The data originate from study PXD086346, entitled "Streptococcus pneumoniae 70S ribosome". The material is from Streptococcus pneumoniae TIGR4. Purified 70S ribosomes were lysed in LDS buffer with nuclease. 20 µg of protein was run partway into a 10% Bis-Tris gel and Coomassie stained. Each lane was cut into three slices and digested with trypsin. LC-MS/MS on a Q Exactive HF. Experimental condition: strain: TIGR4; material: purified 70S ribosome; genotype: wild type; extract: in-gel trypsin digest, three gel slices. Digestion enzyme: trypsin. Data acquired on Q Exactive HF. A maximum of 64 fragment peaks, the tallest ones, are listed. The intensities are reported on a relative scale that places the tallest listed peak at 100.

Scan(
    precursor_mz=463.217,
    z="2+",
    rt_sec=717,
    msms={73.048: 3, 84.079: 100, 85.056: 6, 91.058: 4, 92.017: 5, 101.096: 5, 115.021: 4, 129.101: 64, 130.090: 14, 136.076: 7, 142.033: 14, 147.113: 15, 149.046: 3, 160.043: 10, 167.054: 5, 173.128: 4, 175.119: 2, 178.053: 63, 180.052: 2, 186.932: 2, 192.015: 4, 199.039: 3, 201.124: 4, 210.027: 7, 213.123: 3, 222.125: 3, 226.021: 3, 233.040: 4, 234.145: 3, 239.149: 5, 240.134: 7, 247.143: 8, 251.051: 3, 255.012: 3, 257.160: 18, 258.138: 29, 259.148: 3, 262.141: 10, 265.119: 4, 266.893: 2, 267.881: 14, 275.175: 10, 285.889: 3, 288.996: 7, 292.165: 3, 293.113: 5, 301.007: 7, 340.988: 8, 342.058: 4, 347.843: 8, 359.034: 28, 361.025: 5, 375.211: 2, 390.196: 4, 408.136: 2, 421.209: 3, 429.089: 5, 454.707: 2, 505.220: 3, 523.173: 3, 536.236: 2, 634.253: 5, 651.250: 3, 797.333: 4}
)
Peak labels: {"84.079": "immonium K-17", "129.101": "y1-18", "257.160": "y2-18", "147.113": "y1", "275.175": "y2", "136.076": "immonium Y", "797.333": "y6", "390.196": "y3", "292.165": "b2", "651.250": "b5", "421.209": "b3", "505.220": "y4", "454.707": "p-17^2+", "536.236": "b4"}
Top candidate: KYEDDQK 90%
Mods: none; Explained intensity: 40%; Backbone bonds with an ion: 6 of 6; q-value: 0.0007; Protein match: Pneumococcal surface protein A (pspA, A0A0H2UMZ8); Taxon: Streptococcus pneumoniae; Observed mass: 924.419 Da